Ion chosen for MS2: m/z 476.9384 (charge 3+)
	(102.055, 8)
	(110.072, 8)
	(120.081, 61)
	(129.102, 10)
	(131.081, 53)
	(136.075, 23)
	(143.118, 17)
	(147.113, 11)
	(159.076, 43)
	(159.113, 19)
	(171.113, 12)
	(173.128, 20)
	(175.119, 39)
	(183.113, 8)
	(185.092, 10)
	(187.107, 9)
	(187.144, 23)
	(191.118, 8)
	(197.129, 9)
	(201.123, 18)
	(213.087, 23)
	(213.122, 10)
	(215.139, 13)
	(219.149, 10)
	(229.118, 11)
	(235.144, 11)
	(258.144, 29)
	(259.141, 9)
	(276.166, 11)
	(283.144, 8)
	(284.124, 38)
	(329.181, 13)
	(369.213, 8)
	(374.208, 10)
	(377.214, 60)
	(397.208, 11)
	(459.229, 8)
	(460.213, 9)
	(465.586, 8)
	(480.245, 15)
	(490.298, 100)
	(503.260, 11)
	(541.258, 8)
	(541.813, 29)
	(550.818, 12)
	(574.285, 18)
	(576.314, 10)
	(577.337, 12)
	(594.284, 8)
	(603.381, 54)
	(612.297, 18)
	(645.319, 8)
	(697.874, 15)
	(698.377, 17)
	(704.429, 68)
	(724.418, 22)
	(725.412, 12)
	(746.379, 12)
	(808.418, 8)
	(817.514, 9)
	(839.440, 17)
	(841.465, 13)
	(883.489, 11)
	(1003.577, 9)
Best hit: SAVAPDALTLLTTR
Confidence: 0.99
Modified residues: none
Error: -3.5 ppm
Intensity explained: 61%
Bond coverage: 12 of 13
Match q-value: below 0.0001
Stretches of unproven order: S1-A2
Annotation: 175.119 y1 | 276.166 y2 | 377.214 y3 | 490.298 y4 | 603.381 y5 | 704.429 y6 | 817.514 y7 | 1003.577 y9 | 550.818 y10(2+) | 159.076 b2 | 258.144 b3 | 329.181 b4 | 541.258 b6 | 612.297 b7 | 259.141 y2-NH3 | 541.813 y10-H2O(2+) | 577.337 y11-H2O(2+) | 594.284 b7-H2O | 808.418 b9-H2O | 131.081 a2 | 143.118 int AV-CO | 171.113 int AV | 185.092 int PD-CO | 187.144 int LT-CO | 197.129 int LT-H2O | 213.087 int PD | 215.139 int LT | 284.124 int APD | 397.208 int PDAL

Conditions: The protease here was trypsin. Run on Q Exactive, fragmented with HCD.